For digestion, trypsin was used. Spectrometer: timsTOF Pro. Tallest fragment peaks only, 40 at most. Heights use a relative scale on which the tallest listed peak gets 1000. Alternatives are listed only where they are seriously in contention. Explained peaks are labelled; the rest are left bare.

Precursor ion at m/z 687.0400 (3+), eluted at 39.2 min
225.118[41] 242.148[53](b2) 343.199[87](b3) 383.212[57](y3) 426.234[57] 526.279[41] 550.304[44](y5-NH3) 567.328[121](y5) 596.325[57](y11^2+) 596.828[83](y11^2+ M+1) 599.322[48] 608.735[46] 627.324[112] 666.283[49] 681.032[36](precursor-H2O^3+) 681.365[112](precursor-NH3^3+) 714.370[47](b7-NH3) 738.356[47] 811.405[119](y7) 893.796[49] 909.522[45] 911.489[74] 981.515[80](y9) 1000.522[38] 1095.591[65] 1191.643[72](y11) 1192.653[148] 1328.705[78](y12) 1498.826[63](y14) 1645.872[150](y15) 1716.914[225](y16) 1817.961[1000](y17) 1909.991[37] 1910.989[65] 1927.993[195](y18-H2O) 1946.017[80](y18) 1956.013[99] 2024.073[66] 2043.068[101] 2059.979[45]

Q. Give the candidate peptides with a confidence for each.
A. LQTAFGLHPLAVEDALHAR
Confidence in the match: 99%
Next best: none in contention

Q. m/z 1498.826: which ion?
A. At m/z 1498.826 the ion is y14, which denotes the last 14 residues (GLHPLAVEDALHAR), charge 1+.

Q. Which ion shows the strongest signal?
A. m/z 1817.961 is assigned as y17, that is, the last 17 residues (TAFGLHPLAVEDALHAR), charge 1+.